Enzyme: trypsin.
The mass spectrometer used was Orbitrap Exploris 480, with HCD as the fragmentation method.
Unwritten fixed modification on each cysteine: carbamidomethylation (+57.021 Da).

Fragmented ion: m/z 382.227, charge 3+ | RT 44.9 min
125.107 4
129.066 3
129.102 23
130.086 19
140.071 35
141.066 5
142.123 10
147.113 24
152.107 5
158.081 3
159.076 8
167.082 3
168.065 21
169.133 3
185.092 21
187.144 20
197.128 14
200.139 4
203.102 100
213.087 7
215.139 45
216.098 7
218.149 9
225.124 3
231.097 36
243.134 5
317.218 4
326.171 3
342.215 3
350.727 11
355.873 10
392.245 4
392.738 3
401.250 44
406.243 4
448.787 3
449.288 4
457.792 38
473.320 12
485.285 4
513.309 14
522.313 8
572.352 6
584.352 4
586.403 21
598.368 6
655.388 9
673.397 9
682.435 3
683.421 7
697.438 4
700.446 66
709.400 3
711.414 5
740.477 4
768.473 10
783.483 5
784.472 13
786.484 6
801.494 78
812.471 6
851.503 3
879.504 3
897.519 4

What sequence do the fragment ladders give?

A precursor at m/z 382.227 with charge 3+ means a neutral mass of 1143.659 Da.

Stepping through the y ions from the C-terminus, beginning from water plus a proton (19.018):
y1 147.113: +128.095 = K
y2 218.149: +71.036 = A
y3 317.218: +99.069 = V
y4 473.320: +156.102 = R
y5 586.403: +113.083 = L/I
y6 700.446: +114.043 = N
y7 801.494: +101.048 = T
Going from the last y ion to the whole peptide (MH+): 343.17 = an unresolved gap

Result: (343.17 Da)TNLRVAK, incomplete where a mass is shown. I and L are not distinguished.

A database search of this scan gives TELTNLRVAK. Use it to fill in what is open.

The gap of 343.17 is TEL, calculated 343.174.
The whole peptide comes to 1143.661 Da, against 1143.659 measured.

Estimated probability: 0.99
Fragment matches: y1-18 129.102, y1-17 130.086, y1 147.113, int(LT-28) 187.144, int(LT-18) 197.128, y2-18 200.139, a2 203.102, b2-18 213.087, int(LT) 215.139, int(TN) 216.098, y2 218.149, int(EL-18) 225.124, b2 231.097, int(EL) 243.134, y3 317.218, b3-18 326.171, y6-17^2 342.215, y6^2 350.727, y7-18^2 392.245, y7-17^2 392.738, y7^2 401.250, y8-18^2 448.787, y8^2 457.792, y4 473.320, int(TNLR) 485.285, y9-18^2 513.309, y9^2 522.313, y5 586.403, y6-17 683.421, y6 700.446, y7-18 783.483, y7-17 784.472, y7 801.494